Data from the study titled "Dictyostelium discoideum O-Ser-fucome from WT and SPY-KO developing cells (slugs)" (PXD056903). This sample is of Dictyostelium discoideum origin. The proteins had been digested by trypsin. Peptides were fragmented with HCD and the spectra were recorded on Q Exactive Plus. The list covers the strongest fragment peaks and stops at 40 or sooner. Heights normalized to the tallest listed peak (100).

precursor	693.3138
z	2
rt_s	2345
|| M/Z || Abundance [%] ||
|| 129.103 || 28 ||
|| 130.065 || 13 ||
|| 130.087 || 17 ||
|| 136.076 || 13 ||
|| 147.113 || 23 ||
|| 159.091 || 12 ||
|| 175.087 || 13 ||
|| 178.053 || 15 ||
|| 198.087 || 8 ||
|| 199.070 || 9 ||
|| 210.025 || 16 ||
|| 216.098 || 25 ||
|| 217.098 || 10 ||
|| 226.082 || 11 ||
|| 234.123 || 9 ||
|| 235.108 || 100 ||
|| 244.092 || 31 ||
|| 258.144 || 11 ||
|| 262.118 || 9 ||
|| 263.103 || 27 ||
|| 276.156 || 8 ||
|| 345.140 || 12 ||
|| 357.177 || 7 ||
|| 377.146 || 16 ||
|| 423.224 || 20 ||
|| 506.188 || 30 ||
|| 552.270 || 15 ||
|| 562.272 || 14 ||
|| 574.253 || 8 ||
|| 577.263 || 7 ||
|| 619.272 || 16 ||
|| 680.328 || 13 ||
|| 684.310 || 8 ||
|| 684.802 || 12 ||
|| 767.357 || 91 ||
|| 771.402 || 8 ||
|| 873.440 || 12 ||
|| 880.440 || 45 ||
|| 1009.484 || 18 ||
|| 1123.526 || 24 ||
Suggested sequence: DFNEISQEFEK - 99%
PTMs: none; Elemental formula: C61H88N14O23; Monoisotopic mass: 1384.6147 Da; Error: -1.2 ppm; Explained intensity: 83%; Bond coverage: 9 of 10; Source protein: B box-type domain-containing protein (DDB_G0283255, Q54RD1); Position in protein: 455-465; Observed mass: 1384.613 Da
Fragment ions: 147.113: y1; 276.156: y2; 423.224: y3; 552.270: y4; 680.328: y5; 767.357: y6; 880.440: y7; 1009.484: y8; 1123.526: y9; 562.272: y9++; 263.103: b2; 377.146: b3; 506.188: b4; 619.272: b5; 129.103: y1-H2O; 130.087: y1-NH3; 258.144: y2-H2O; 235.108: a2; 684.310: prec-H2O++; 684.802: prec-NH3++; 198.087: internal SQ-H2O; 216.098: internal SQ; 226.082: internal NE-H2O; 234.123: internal FN-CO; 244.092: internal NE; 262.118: internal FN; 345.140: internal SQE; 357.177: internal NEI